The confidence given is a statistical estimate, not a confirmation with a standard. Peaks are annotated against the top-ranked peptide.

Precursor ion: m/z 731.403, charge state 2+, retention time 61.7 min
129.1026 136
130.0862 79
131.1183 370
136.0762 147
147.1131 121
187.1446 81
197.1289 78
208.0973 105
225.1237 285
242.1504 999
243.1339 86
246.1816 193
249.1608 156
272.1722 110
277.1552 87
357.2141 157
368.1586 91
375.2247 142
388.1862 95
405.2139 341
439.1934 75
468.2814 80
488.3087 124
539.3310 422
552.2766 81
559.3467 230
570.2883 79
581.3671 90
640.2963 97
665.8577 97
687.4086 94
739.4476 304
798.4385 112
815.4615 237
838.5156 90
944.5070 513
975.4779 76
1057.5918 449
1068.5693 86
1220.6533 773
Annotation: b_2 (242.1504), y_10 (1220.6533), y_8 (944.5070), y_9 (1057.5918), b_3 (405.2139), b_2-NH3 (225.1237), y_7 (815.4615), y_5 (559.3467), y_2 (246.1816), y_3-H2O (357.2141), internal YL-CO (249.1608), immonium Y (136.0762), y_3 (375.2247), y_1-H2O (129.1026), y_4 (488.3087), y_1 (147.1131), y_7-NH3 (798.4385), y_11-H2O++ (665.8577), b_3-NH3 (388.1862), y_6 (687.4086), internal YL (277.1552), internal LE (243.1339), y_1-NH3 (130.0862)
Assignment: LQYLEQQALEVK
Estimated confidence: 0.99
Monoisotopic mass: 1460.7875 Da
Bond coverage: 10 of 11
Precursor neutral mass: 1460.791 Da
Residues the ladder does not order: L1-Q2

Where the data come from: The sample material stems from Homo sapiens. The method of fragmentation was HCD.